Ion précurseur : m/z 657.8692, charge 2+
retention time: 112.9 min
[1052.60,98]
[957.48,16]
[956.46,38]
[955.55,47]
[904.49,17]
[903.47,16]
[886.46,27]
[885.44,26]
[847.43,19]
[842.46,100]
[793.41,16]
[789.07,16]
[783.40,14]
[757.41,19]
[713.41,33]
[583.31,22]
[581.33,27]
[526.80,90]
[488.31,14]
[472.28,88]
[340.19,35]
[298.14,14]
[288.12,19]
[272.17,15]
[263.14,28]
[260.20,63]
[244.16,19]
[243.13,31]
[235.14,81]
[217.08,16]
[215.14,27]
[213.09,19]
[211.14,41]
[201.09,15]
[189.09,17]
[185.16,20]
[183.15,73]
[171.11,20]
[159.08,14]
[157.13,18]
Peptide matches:
1. VYPLELQPDLK 0.99
Precursor mass error: +0.6 ppm | Share of listed intensity explained: 68% | Bonds covered: 6 of 10 | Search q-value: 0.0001 | Protein: Reverse gyrase 1 (rgy1, O67037) | Organism: Aquifex aeolicus | Order not fixed by the main ion series: V1-Y2, L6-Q7, P8-D9, L10-K11
Fragment annotation:
[1052.60,98] "y9"
[957.48,16] "none"
[956.46,38] "none"
[955.55,47] "y8"
[904.49,17] "none"
[903.47,16] "none"
[886.46,27] "none"
[885.44,26] "none"
[847.43,19] "none"
[842.46,100] "y7"
[793.41,16] "none"
[789.07,16] "none"
[783.40,14] "none"
[757.41,19] "none"
[713.41,33] "y6"
[583.31,22] "y5-NH3"
[581.33,27] "internal PLELQ"
[526.80,90] "y9^2"
[488.31,14] "none"
[472.28,88] "y4"
[340.19,35] "internal PLE"
[298.14,14] "none"
[288.12,19] "none"
[272.17,15] "none"
[263.14,28] "b2"
[260.20,63] "y2"
[244.16,19] "none"
[243.13,31] "internal LE"
[235.14,81] "a2"
[217.08,16] "none"
[215.14,27] "internal LE-CO"
[213.09,19] "internal PD"
[211.14,41] "internal PL"
[201.09,15] "none"
[189.09,17] "none"
[185.16,20] "none"
[183.15,73] "internal PL-CO"
[171.11,20] "none"
[159.08,14] "none"
[157.13,18] "none"

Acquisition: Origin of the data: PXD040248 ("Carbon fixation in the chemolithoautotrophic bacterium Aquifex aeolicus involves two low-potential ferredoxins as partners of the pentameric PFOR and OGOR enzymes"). The sample originates from Aquifex aeolicus. The sample: strain: VF5; material: cells; medium: SME mineral medium with thiosulfate under H2/CO2; time: late exponential phase; extract: total protein extract (5% SDS), S-Trap digestion. Proteolysis was carried out with trypsin. The instrument in this experiment was Q Exactive; ions were fragmented by HCD.